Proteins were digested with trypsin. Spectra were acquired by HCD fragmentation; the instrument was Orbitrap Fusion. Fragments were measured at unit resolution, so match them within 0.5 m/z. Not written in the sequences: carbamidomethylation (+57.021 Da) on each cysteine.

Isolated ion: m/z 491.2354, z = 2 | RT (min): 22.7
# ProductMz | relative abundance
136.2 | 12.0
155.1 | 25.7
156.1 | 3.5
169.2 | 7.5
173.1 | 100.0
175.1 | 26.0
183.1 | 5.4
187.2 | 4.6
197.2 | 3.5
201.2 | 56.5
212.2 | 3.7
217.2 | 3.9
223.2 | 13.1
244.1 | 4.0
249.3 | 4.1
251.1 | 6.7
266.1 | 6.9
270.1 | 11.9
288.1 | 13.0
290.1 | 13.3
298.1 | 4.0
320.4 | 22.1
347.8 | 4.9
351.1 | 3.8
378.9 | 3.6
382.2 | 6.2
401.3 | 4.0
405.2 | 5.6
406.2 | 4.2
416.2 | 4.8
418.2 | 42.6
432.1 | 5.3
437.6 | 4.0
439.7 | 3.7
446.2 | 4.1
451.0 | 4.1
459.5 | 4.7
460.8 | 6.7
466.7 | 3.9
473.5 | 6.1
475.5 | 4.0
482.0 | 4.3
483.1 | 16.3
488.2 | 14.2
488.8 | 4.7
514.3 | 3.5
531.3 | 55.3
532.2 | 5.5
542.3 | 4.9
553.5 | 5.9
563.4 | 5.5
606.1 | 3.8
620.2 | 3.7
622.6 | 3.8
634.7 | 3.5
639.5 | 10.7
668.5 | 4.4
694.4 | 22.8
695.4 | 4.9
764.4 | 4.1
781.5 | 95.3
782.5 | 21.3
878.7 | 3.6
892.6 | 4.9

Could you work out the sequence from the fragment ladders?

The precursor ion at m/z 491.2354 carries charge 2+, so its neutral mass is 980.456 Da.

y series, reading in from the C-terminus, initial value water plus a proton (19.018):
y1 175.1: +156.1 = R
y2 290.1: +115.0 = D
y3 418.2: +128.1 = K/Q
y4 531.3: +113.1 = L/I
y5 694.4: +163.1 = Y
y6 781.5: +87.1 = S
From the end of the y ladder to the whole peptide (MH+): 200.0 = tentatively A + E, or L/I + S, or T + V, order unknown

Beginning at a proton (1.007), read the b ions from the N-terminus:
b2 201.2: +200.2 = tentatively A + E, or L/I + S, or T + V, order unknown
b3 288.1: +86.9 = S

Result: (200.2 Da)SYL(K/Q)DR, incomplete where a mass is shown. Leu and Ile weigh the same, so both are written L.

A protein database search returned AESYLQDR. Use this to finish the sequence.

200.2: AE, 200.080 by calculation
Total: 980.456 Da calculated, 980.456 Da from the precursor.

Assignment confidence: high, 99%
Fragment assignments: y1 at 175.1 | y2 at 290.1 | y3 at 418.2 | y4 at 531.3 | y4^2 at 266.1 | y5 at 694.4 | y6 at 781.5 | b2 at 201.2 | b3 at 288.1 | y3-17 at 401.3 | y4-17 at 514.3 | y6-17 at 764.4 | b2-18 at 183.1 | b3-18 at 270.1 | a2 at 173.1 | immonium Y at 136.2 | y4 iso1 at 532.2 | y5 iso1 at 695.4 | y6 iso1 at 782.5